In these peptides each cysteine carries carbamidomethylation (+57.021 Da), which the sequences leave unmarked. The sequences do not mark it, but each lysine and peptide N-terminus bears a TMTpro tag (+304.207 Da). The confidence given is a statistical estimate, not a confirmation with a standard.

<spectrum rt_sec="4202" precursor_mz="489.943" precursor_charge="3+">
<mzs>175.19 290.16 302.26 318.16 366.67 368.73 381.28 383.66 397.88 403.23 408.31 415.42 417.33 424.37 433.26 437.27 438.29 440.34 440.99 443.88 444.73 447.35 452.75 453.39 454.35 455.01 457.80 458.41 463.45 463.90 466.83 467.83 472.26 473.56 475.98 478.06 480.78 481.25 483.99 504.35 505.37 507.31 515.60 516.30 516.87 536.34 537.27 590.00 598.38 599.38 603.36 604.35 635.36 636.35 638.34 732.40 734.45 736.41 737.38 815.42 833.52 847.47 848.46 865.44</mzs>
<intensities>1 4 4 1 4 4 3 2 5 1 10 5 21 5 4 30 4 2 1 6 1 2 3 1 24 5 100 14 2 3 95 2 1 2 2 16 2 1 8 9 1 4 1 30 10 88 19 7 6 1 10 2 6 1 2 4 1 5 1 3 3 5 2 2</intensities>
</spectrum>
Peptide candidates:
  AAGVETVVFDR 99%
Mods: only the fixed ones | Formula: C59[13C]7H107N15[15N]2O20 | Intensity explained: 78% | Cleavages seen: 8 of 10 | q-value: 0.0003 | Organism: Streptomyces formicae | Order not fixed by the main ion series: A1-A2, D10-R11
Identified fragments: b7-H2O(2+) 457.80, b7(2+) 466.83, y4 536.34, b8(2+) 516.30, y3 437.27, b6(2+) 417.33, y4 iso1 537.27, b4 603.36, b6-H2O(2+) 408.31, b3 504.35, prec-H2O(3+) 483.99, b9(2+) 590.00, y5 635.36, y6 736.41, y7-H2O 847.47, y3 iso1 438.29, b5 732.40, b5(2+) 366.67, y2 290.16, y6(2+) 368.73, y7(2+) 433.26, b8-H2O(2+) 507.31, b6 833.52, b2 447.35, y7 865.44, y7-H2O iso1 848.46, b4 iso1 604.35, y6 iso1 737.38, y5 iso1 636.35, b3 iso1 505.37

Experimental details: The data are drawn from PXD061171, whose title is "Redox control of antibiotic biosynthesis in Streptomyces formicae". The biological source of the sample is Streptomyces formicae. The sample: material: whole-cell biomass; medium: SFM agar; time: 5 days growth. The peptides come from proteins digested with trypsin. MS instrument: Orbitrap Eclipse | fragmentation: CID. Expect fragment mass errors of up to 0.5 m/z.